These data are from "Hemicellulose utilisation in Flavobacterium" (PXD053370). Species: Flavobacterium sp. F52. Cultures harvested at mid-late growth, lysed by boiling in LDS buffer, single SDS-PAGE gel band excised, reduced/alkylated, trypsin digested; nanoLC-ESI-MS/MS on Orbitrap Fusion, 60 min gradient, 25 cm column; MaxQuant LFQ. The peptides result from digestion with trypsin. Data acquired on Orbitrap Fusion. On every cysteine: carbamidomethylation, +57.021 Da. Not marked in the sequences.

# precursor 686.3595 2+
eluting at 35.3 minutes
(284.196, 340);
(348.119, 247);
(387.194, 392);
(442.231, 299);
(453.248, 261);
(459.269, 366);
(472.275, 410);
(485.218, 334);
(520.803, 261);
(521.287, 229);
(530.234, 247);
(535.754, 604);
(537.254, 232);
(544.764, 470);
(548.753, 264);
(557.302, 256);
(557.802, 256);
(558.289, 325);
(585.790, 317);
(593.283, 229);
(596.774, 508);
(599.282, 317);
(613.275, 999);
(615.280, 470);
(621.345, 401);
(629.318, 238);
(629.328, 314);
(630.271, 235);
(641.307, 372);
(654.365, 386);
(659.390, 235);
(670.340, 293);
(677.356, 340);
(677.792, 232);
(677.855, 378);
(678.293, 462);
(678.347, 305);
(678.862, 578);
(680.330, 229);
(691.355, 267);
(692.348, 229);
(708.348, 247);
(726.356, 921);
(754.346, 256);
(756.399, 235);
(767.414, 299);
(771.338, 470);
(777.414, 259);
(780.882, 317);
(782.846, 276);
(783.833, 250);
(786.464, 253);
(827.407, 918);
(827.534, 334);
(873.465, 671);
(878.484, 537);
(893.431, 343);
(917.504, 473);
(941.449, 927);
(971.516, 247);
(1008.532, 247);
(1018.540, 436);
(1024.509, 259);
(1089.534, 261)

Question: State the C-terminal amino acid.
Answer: That is arginine (R).

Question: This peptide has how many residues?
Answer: 11 residues in total.

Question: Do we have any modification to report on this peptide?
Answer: Yes. Mods: oxidation on M9.

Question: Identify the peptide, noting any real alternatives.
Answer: AIVFNTLQM(+15.99)YR
P(correct): 99%
Other contenders: none

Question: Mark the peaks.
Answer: 284.196 = b3 | 485.218 = y3 | 535.754 = y8-H2O^2+ | 544.764 = y8^2+ | 613.275 = y4 | 629.328 = b6-NH3 | 677.356 = parent-H2O^2+ | 677.855 = parent-H2O^2+ iso1 | 726.356 = y5 | 827.407 = y6 | 941.449 = y7

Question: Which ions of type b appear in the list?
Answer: b3.

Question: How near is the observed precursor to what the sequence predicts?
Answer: Against the calculated m/z of 686.3581, the error is +2.0 ppm.